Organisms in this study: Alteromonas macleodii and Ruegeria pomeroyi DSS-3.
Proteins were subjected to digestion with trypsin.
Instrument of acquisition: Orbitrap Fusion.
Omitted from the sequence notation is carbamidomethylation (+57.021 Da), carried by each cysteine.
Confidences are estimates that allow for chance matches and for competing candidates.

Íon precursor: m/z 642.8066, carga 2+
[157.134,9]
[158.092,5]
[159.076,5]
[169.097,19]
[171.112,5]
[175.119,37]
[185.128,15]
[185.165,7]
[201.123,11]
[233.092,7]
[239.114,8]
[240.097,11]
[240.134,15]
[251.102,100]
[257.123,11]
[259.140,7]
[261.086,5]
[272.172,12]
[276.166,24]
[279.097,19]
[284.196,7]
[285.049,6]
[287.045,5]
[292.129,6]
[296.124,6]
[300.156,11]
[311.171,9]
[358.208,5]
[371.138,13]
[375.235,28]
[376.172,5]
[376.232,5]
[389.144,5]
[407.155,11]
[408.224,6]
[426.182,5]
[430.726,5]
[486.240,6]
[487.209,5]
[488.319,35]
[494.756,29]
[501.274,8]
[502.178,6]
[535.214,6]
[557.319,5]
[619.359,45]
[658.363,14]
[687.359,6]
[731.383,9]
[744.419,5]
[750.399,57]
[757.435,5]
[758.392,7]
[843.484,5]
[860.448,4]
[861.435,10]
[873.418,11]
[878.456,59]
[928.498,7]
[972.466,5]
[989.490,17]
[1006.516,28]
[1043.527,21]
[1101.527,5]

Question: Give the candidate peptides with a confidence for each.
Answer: DYQQMMLVTR
Certainty: very high

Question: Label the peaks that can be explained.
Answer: 158.092 y1-NH3 | 175.119 y1 | 201.123 internal VT | 251.102 a2 | 257.123 internal QQ | 259.140 y2-NH3 | 261.086 b2-H2O | 276.166 y2 | 279.097 b2 | 292.129 internal YQ | 358.208 y3-NH3 | 375.235 y3 | 376.172 internal MML | 389.144 b3-H2O | 407.155 b3 | 430.726 y7-H2O^2 | 488.319 y4 | 494.756 y8-H2O^2 | 535.214 b4 | 619.359 y5 | 750.399 y6 | 860.448 y7-H2O | 861.435 y7-NH3 | 878.456 y7 | 989.490 y8-NH3 | 1006.516 y8
Further peaks fit a co-eluting peptide: LADIDAWSAPAR [z=2] - 185.128 b2 | 300.156 b3 | 501.274 y5 | 687.359 y6 | 758.392 y7 | 873.418 y8 | 1101.527 y10